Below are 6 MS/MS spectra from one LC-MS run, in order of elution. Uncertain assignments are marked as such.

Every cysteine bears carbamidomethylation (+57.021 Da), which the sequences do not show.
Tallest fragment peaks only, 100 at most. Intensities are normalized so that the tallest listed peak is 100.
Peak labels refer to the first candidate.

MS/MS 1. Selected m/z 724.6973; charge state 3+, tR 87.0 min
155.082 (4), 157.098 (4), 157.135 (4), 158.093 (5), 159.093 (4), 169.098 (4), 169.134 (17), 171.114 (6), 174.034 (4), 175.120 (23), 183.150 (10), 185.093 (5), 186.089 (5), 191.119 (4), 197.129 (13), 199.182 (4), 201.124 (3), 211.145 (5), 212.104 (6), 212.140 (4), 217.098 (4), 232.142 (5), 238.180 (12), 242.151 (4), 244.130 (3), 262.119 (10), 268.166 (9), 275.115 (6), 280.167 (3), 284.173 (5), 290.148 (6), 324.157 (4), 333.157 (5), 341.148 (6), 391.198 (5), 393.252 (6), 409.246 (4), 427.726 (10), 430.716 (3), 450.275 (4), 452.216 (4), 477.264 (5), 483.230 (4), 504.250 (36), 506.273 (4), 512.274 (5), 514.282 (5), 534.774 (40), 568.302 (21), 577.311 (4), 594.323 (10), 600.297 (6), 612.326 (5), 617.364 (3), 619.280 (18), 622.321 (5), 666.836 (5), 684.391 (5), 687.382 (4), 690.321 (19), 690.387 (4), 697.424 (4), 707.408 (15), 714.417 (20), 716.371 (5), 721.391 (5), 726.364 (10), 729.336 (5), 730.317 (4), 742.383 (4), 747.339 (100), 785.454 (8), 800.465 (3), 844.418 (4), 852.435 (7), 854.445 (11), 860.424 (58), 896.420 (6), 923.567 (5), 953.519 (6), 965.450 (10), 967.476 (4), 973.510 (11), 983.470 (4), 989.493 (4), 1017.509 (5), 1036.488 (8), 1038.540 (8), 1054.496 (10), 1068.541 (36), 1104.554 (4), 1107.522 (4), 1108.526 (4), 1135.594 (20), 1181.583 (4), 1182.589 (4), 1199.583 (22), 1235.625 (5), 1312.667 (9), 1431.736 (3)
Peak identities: no ion series assigned
Peptide call: none found

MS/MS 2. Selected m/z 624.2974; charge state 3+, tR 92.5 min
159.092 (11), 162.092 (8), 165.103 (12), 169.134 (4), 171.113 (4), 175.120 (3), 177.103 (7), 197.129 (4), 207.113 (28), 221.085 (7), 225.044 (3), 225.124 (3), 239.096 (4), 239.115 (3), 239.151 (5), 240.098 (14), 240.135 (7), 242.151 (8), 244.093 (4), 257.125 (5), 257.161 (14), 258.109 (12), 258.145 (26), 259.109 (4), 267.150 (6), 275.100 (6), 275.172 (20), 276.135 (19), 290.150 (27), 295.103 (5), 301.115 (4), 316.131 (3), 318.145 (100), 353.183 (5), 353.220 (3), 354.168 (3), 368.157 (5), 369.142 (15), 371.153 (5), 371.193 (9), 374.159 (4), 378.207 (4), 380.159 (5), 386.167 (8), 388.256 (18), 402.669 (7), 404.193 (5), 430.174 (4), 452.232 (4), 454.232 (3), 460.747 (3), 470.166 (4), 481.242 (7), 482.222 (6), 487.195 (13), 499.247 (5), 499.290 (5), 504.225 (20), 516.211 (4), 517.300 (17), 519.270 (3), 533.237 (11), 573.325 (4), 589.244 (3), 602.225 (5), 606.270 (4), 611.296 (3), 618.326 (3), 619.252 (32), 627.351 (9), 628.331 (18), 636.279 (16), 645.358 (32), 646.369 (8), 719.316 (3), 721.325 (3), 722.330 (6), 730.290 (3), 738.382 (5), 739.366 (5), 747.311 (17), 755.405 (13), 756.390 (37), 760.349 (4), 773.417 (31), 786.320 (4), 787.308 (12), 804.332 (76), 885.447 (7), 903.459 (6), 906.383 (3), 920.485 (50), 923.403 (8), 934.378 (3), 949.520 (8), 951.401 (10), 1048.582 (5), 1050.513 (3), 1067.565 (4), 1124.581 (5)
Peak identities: [(275.172, "y2"), (388.256, "y3"), (517.300, "y4"), (645.358, "y5"), (773.417, "y6"), (920.485, "y7"), (460.747, "y7++"), (1124.581, "y9"), (318.145, "b2"), (504.225, "b3"), (619.252, "b4"), (747.311, "b5"), (804.332, "b6"), (951.401, "b7"), (257.161, "y2-H2O"), (258.145, "y2-NH3"), (499.290, "y4-H2O"), (627.351, "y5-H2O"), (628.331, "y5-NH3"), (755.405, "y6-H2O"), (756.390, "y6-NH3"), (378.207, "y6-H2O++"), (903.459, "y7-NH3"), (452.232, "y7-NH3++"), (301.115, "b2-NH3"), (487.195, "b3-NH3"), (602.225, "b4-NH3"), (730.290, "b5-NH3"), (786.320, "b6-H2O"), (787.308, "b6-NH3"), (934.378, "b7-NH3"), (162.092, "a1"), (290.150, "a2"), (719.316, "a5"), (923.403, "a7"), (240.098, "int. QE-H2O"), (242.151, "int. IQ"), (244.093, "int. DQ"), (257.125, "int. QQ"), (258.109, "int. QE"), (276.135, "int. FQ"), (353.183, "int. QEI-H2O"), (368.157, "int. QQE-H2O"), (371.193, "int. QEI"), (386.167, "int. QQE"), (404.193, "int. FQQ"), (430.174, "int. QWD"), (533.237, "int. FQQE"), (159.092, "immonium W")]
Peptide call: (+26.02)-YQWDQGFFQQEIQK
Conf.: 0.90
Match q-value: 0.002; Source protein: Photosystem II CP47 reaction center protein (psbB, P37255)

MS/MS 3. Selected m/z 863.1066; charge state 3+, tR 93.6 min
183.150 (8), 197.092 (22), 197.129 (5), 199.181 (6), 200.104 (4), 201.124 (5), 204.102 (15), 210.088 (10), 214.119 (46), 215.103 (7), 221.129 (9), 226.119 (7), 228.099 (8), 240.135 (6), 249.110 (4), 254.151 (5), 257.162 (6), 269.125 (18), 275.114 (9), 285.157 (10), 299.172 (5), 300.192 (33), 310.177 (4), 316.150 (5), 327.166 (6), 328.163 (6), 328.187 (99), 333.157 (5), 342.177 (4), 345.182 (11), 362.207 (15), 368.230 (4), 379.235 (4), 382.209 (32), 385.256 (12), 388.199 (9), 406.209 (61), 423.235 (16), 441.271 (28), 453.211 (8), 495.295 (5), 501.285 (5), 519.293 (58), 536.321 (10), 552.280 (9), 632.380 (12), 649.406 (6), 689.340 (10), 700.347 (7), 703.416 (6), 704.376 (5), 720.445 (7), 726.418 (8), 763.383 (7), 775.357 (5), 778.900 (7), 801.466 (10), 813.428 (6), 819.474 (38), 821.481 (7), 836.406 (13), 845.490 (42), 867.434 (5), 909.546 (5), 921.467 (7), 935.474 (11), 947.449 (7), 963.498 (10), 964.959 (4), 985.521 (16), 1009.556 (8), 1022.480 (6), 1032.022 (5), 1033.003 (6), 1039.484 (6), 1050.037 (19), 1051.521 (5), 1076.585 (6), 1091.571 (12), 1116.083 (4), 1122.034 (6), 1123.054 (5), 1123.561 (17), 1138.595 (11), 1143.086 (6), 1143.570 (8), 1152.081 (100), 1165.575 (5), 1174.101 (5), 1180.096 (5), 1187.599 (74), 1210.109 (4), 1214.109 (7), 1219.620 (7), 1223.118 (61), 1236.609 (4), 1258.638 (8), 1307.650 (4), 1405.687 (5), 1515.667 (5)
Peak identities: [(700.347, "y6"), (813.428, "y7"), (1009.556, "y9"), (1138.595, "y10"), (778.900, "y13++"), (836.406, "y14++"), (921.467, "y16++"), (985.521, "y17++"), (1050.037, "y18++"), (1123.561, "y19++"), (1152.081, "y20++"), (1223.118, "y22++"), (1258.638, "y23++"), (214.119, "b3"), (285.157, "b4"), (342.177, "b5"), (1180.096, "b22++"), (1143.086, "y20-H2O++"), (1143.570, "y20-NH3++"), (1214.109, "y22-H2O++"), (935.474, "b18-H2O++"), (1123.054, "b21-NH3++"), (257.162, "a4"), (200.104, "int. AAG"), (300.192, "int. VLS")]
Peptide call: AAAAGFEKGIDRFDEPVLSMRPLD(-18.01)
Conf.: 0.70
Could also be: AAAAGFEKGIDRFDEPVLS(-18.01)MRPLD (confidence 0.15)
Source protein: Photosystem II CP43 reaction center protein (psbC, P10898)

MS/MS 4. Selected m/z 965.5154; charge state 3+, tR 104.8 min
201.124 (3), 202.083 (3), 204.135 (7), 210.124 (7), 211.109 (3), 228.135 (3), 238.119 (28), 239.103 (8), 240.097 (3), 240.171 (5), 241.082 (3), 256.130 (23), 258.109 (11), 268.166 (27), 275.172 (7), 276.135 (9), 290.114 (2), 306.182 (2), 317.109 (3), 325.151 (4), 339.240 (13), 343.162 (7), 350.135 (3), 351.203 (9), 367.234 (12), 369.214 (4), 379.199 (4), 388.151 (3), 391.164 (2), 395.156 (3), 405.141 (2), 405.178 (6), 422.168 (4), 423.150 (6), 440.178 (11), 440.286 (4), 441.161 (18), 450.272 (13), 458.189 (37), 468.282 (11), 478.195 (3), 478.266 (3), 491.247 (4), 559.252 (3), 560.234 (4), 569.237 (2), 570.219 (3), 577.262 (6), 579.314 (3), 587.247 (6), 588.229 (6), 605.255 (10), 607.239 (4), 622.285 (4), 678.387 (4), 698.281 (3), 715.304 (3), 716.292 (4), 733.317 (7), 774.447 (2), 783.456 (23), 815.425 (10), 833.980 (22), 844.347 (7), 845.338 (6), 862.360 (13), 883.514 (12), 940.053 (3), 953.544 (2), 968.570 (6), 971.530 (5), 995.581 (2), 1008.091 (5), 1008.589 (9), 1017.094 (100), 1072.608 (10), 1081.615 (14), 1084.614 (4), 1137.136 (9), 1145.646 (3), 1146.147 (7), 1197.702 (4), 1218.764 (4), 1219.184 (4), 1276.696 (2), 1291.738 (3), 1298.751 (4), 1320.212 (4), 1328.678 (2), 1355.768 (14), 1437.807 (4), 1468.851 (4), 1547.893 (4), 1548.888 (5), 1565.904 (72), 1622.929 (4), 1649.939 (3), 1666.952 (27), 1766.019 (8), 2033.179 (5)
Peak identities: [(204.135, "y2"), (275.172, "y3"), (491.247, "y5"), (815.425, "y8"), (971.530, "y9"), (1084.614, "y10"), (1197.702, "y11"), (1298.751, "y12"), (1355.768, "y13"), (678.387, "y13++"), (1468.851, "y14"), (1565.904, "y15"), (783.456, "y15++"), (1666.952, "y16"), (833.980, "y16++"), (1766.019, "y17"), (883.514, "y17++"), (940.053, "y18++"), (968.570, "y19++"), (2033.179, "y20"), (1017.094, "y20++"), (1081.615, "y21++"), (1219.184, "y23++"), (1276.696, "y24++"), (1320.212, "y25++"), (256.130, "b2"), (343.162, "b3"), (458.189, "b4"), (605.255, "b5"), (733.317, "b6"), (862.360, "b7"), (1547.893, "y15-H2O"), (1548.888, "y15-NH3"), (774.447, "y15-H2O++"), (1649.939, "y16-NH3"), (1008.091, "y20-H2O++"), (1008.589, "y20-NH3++"), (1072.608, "y21-H2O++"), (1137.136, "y22-NH3++"), (238.119, "b2-H2O"), (239.103, "b2-NH3"), (325.151, "b3-H2O"), (440.178, "b4-H2O"), (441.161, "b4-NH3"), (587.247, "b5-H2O"), (588.229, "b5-NH3"), (715.304, "b6-H2O"), (716.292, "b6-NH3"), (844.347, "b7-H2O"), (845.338, "b7-NH3"), (228.135, "a2"), (577.262, "a5"), (201.124, "int. VT"), (202.083, "int. NS"), (240.097, "int. QE-H2O"), (258.109, "int. QE"), (268.166, "int. PGL"), (276.135, "int. FQ"), (317.109, "int. NSD"), (350.135, "int. SDF"), (367.234, "int. PGLV"), (369.214, "int. TPLG"), (391.164, "int. DFQ"), (405.178, "int. FQE"), (468.282, "int. PGLVT"), (478.195, "int. SDFQ")]
Peptide call: (+42.01)-VNSDFQEPGLVTPLGTLLRPLNSEAGK
Conf.: 0.80

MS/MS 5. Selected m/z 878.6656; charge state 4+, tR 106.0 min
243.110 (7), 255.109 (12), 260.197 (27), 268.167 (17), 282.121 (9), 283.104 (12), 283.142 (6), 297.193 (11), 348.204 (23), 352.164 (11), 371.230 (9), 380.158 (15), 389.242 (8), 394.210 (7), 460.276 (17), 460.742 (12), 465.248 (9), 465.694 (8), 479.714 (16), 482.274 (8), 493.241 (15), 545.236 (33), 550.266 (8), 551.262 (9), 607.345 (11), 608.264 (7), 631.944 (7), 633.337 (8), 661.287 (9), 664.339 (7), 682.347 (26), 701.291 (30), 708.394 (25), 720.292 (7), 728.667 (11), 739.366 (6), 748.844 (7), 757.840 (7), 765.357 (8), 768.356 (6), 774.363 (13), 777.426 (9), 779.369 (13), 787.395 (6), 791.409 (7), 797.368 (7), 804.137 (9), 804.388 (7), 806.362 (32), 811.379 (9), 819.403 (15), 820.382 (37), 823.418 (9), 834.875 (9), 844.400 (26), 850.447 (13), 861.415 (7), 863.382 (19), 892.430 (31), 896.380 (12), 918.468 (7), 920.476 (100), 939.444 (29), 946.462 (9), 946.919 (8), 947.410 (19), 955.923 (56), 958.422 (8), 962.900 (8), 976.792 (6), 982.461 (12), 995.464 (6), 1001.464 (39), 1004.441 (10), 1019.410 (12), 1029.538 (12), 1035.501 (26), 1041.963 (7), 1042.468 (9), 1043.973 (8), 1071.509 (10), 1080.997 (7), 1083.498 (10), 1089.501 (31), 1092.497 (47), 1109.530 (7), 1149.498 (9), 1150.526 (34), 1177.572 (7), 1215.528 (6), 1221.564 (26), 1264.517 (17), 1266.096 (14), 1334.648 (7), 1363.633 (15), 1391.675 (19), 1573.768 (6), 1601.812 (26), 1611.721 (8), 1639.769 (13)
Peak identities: [(260.197, "y2"), (389.242, "y3"), (460.276, "y4"), (607.345, "y5"), (708.394, "y6"), (823.418, "y7"), (920.476, "y8"), (460.742, "y8++"), (1035.501, "y9"), (1150.526, "y10"), (1221.564, "y11"), (1334.648, "y12"), (1391.675, "y13"), (1601.812, "y15"), (1043.973, "y20++"), (1092.497, "y21++"), (774.363, "y22+++"), (1266.096, "y24++"), (844.400, "y24+++"), (939.444, "y27+++"), (982.461, "y28+++"), (1001.464, "y29+++"), (1071.509, "y31+++"), (1109.530, "y33+++"), (243.110, "b3"), (955.923, "b20++"), (1004.441, "b21++"), (1089.501, "b23++"), (371.230, "y3-H2O"), (1083.498, "y21-H2O++"), (282.121, "b4-H2O"), (283.104, "b4-NH3"), (380.158, "b5-NH3"), (493.241, "b6-NH3"), (550.266, "b7-NH3"), (946.919, "b20-H2O++"), (947.410, "b20-NH3++"), (1080.997, "b23-NH3++"), (268.167, "int. GPL"), (283.142, "int. PGGA"), (348.204, "int. PLH"), (661.287, "int. PDTFAE")]
Peptide call: ANGGPLGEGLDPLHPGGAFDPLGLADDPDTFAELK and a potassium ion in place of a proton (+37.956 Da), position not fixed by the fragments
Conf.: 0.90

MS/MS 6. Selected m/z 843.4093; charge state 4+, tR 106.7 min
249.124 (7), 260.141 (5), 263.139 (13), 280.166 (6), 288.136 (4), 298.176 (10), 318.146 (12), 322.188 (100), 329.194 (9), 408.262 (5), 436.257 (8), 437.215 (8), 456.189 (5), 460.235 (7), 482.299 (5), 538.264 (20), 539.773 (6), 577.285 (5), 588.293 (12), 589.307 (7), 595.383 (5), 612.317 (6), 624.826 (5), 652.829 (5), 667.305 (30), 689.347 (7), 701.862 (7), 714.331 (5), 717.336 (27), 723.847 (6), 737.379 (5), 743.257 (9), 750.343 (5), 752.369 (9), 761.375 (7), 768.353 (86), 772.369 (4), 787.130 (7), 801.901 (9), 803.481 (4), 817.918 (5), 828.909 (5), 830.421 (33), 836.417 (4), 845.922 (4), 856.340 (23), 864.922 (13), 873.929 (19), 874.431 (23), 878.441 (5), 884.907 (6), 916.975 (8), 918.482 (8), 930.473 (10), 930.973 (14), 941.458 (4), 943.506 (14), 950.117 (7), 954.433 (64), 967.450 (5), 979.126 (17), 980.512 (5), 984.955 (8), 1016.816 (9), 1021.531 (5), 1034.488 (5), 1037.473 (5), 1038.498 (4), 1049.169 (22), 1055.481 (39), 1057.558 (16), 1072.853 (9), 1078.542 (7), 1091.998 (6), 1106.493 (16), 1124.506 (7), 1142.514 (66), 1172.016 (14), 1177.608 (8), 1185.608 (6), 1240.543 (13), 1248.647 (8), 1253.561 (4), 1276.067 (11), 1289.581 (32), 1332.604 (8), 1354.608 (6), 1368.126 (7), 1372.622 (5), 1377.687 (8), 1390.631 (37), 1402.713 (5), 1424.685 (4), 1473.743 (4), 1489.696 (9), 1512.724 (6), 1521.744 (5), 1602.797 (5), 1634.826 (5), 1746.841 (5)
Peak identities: [(322.188, "y2"), (437.215, "y3"), (538.264, "y4"), (667.305, "y5"), (768.353, "y6"), (954.433, "y7"), (1055.481, "y8"), (1142.514, "y9"), (1289.581, "y10"), (1390.631, "y11"), (1489.696, "y12"), (1602.797, "y13"), (801.901, "y13++"), (1746.841, "y15"), (873.929, "y15++"), (984.955, "y17++"), (1034.488, "y18++"), (1091.998, "y19++"), (1172.016, "y20++"), (1240.543, "y21++"), (1276.067, "y22++"), (1332.604, "y23++"), (1368.126, "y24++"), (950.117, "y25+++"), (979.126, "y26+++"), (1016.816, "y27+++"), (1049.169, "y28+++"), (787.130, "y28++++"), (1072.853, "y29+++"), (436.257, "b5"), (1402.713, "b14"), (701.862, "b14++"), (1473.743, "b15"), (737.379, "b15++"), (941.458, "b19++"), (750.343, "y6-H2O"), (1037.473, "y8-H2O"), (1124.506, "y9-H2O"), (1372.622, "y11-H2O"), (864.922, "y15-H2O++"), (408.262, "a5"), (249.124, "int. TF"), (260.141, "int. TW-CO"), (280.166, "int. PLS-H2O"), (288.136, "int. TW"), (298.176, "int. PLS"), (482.299, "int. PLSLA"), (595.383, "int. PLSLAL"), (874.431, "y15++ 13C")]
Peptide call: GPAPLSLALAHCDVAESGLVTFSTWTETDFR plus a sodium ion in place of a proton (+21.982 Da), site not determined
Conf.: 0.90
Source protein: Cytochrome b6-f complex iron-sulfur subunit, chloroplastic (petC, P49728)

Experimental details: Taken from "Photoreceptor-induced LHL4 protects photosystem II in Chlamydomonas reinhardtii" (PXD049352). The analysed material came from Chlamydomonas reinhardtii. The digest was prepared with trypsin. Data were collected on Orbitrap Exploris 480.